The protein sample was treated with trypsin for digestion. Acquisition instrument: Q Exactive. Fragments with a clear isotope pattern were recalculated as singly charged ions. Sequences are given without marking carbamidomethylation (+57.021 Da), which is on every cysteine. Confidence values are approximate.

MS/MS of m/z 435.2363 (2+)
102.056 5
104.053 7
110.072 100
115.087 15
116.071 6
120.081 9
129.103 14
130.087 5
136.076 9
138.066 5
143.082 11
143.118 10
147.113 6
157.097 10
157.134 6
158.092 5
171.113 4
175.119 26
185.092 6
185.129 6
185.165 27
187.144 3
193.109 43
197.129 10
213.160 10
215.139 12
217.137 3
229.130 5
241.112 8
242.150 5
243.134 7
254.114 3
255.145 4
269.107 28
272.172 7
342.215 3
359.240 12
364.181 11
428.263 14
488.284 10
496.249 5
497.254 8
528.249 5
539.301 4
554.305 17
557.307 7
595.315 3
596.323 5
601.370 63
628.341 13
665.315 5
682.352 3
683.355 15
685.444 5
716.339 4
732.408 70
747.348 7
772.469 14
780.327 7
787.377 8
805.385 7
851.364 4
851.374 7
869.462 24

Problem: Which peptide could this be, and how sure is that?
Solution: HMLELAR
Posterior probability: 99%

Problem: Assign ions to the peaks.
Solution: 102.056 is imm. E, 104.053 is imm. M, 110.072 is imm. H, 157.134 is LA-CO internal, 158.092 is y1-NH3, 175.119 is y1, 185.129 is LA internal, 215.139 is LE-CO internal, 229.130 is y2-NH3, 241.112 is a2, 243.134 is LE internal, 269.107 is b2, 342.215 is y3-NH3, 359.240 is y3, 364.181 is b3-H2O, 488.284 is y4, 601.370 is y5, 732.408 is y6, 869.462 is p

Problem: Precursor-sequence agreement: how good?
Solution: Theoretical m/z 435.2367; mass error -1.0 ppm.